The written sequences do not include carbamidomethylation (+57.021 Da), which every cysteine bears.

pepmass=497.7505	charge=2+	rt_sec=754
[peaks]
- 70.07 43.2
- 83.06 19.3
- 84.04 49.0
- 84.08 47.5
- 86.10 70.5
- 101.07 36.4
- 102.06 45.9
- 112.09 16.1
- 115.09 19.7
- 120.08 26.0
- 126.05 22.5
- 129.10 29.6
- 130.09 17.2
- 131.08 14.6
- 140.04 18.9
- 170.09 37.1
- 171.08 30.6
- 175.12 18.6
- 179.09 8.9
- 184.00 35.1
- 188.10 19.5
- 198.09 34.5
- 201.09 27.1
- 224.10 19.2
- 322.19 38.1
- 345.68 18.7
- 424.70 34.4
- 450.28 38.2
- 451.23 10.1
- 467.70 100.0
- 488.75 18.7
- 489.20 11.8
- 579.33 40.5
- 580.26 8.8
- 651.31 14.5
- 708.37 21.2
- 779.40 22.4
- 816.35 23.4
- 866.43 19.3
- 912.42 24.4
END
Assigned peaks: 450.28 (y3); 579.33 (y4); 708.37 (y5); 779.40 (y6); 866.43 (y7); 424.70 (b7++); 129.10 (y1-H2O); 130.09 (y1-NH3); 345.68 (y5-H2O++); 198.09 (b2-H2O); 101.07 (a1); 188.10 (a2); 488.75 (precursor-H2O++); 84.04 (E-H2O immonium); 84.08 (K-NH3 immonium); 102.06 (E immonium); 112.09 (R-NH3 immonium); 120.08 (F immonium)
Candidate: QSAEEFRK 99%
Formula: C42H67N13O15
Calculated mass: 993.4880 Da
Mass error: -1.5 ppm
Matched intensity: 46%
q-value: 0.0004
Protein match: Isoform 3 of Dystonin (DST, Q03001-3)
Residues: 1749-1756
Protein's organism: Homo sapiens
Measured neutral mass: 993.486 Da

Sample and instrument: Species: Homo sapiens. The sample: material: skin, inner arm (sun-protected). Proteolytic enzyme: trypsin. Run on LTQ Orbitrap Velos.